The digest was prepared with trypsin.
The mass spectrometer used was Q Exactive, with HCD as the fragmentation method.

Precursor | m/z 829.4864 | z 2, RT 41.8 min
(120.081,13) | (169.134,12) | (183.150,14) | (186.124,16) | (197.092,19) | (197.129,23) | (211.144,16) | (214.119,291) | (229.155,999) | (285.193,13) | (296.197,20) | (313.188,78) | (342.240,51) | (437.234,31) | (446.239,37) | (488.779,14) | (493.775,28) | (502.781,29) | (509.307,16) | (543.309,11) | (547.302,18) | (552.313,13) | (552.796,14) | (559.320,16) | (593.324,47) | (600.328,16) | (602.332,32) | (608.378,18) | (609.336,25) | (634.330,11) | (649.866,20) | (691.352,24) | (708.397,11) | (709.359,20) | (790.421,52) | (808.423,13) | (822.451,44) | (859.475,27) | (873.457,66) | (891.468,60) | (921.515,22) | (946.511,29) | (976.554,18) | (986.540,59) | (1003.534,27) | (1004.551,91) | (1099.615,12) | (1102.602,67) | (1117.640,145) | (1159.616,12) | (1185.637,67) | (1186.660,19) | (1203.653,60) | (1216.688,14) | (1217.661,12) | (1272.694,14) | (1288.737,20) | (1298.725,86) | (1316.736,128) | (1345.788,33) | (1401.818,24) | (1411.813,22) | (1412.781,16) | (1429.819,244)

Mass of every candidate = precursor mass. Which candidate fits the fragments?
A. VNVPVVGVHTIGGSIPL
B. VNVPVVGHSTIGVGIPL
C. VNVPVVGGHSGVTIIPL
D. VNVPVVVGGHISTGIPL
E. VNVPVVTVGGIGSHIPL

(C)
Matches among the b and y ions: 10 for A, 10 for B, 15 for C, 9 for D and 9 for E.

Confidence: confident, 99%
Matched peaks:
229.155 → y2
342.240 → y3
1345.788 → y14
214.119 → b2
313.188 → b3
509.307 → b5
608.378 → b6
859.475 → b9
946.511 → b10
1003.534 → b11
1102.602 → b12
1203.653 → b13
602.332 → b13^2
1316.736 → b14
1429.819 → b15
211.144 → y2-H2O
197.092 → b2-NH3
1185.637 → b13-H2O
593.324 → b13-H2O^2
1298.725 → b14-H2O
649.866 → b14-H2O^2
1411.813 → b15-H2O
1412.781 → b15-NH3
186.124 → a2
285.193 → a3
1288.737 → a14
1401.818 → a15
169.134 → internal-VP-CO
197.129 → internal-VP
296.197 → internal-VPV
547.302 → internal-PVVGGH